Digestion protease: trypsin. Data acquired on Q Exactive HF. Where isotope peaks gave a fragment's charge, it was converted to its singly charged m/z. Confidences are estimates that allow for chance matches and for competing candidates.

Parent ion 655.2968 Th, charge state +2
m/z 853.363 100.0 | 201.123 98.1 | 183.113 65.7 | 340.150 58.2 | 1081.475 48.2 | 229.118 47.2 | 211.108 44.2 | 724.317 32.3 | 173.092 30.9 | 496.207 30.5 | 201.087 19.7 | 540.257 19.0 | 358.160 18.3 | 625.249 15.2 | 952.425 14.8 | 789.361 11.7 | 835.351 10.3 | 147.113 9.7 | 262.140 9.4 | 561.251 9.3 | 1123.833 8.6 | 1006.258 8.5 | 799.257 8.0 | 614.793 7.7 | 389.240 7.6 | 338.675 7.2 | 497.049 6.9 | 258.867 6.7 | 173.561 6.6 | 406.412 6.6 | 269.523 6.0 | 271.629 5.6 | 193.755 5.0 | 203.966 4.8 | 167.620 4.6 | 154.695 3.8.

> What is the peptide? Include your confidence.
EVEVEVESM(+15.99)DK [confident]

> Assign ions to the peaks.
853.363 [y7], 201.123 [a2], 340.150 [b3-H2O], 1081.475 [y9], 229.118 [b2], 211.108 [b2-H2O], 724.317 [y6], 496.207 [y4], 358.160 [b3], 625.249 [y5], 952.425 [y8], 789.361 [y7-CH4SO], 835.351 [y7-H2O], 147.113 [y1], 262.140 [y2], 561.251 [y5-CH4SO]

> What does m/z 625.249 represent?
For m/z 625.249, the assignment is y5: the last 5 residues (ESMDK), charge 1+.

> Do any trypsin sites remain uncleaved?
None were missed.